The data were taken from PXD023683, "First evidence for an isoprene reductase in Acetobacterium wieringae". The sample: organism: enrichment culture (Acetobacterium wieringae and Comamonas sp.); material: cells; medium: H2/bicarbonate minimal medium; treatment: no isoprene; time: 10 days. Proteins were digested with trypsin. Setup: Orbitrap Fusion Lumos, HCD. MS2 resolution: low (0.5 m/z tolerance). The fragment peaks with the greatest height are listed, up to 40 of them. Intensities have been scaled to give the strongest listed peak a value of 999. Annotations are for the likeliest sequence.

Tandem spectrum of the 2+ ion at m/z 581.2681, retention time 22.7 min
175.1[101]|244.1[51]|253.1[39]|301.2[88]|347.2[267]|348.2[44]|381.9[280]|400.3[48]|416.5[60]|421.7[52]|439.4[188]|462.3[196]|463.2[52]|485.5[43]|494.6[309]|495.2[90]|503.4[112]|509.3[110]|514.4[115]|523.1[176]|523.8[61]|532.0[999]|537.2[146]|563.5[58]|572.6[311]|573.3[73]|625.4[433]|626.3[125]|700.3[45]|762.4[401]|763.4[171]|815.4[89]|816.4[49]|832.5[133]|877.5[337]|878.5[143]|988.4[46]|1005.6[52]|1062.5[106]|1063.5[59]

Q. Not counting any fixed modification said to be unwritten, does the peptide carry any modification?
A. No.

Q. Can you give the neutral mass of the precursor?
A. Multiplying (m/z − 1.00728) by 2 gives a neutral mass of 1160.522 Da.

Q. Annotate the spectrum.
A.
- 175.1: y1
- 347.2: y3
- 381.9: y6²⁺
- 400.3: b4
- 439.4: y7²⁺
- 462.3: y4
- 463.2: y4+i
- 494.6: b9²⁺ or y8-H2O²⁺
- 503.4: y8²⁺
- 532.0: y9²⁺
- 537.2: b5
- 572.6: precursor-H2O²⁺
- 625.4: y5
- 626.3: y5+i
- 700.3: b6
- 762.4: y6
- 763.4: y6+i
- 815.4: b7
- 816.4: b7+i
- 877.5: y7
- 878.5: y7+i
- 988.4: y8-NH3
- 1005.6: y8
- 1062.5: y9
- 1063.5: y9+i

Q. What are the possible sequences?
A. VGQDHYDTAR
Match probability: 0.99

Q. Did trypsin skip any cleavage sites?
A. There are none.

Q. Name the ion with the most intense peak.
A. The signal at m/z 532.0 is annotated y9²⁺: the last 9 residues (GQDHYDTAR), charge 2+.

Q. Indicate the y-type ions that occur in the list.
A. y1, y3, y4, y5, y6, y7, y8 and y9.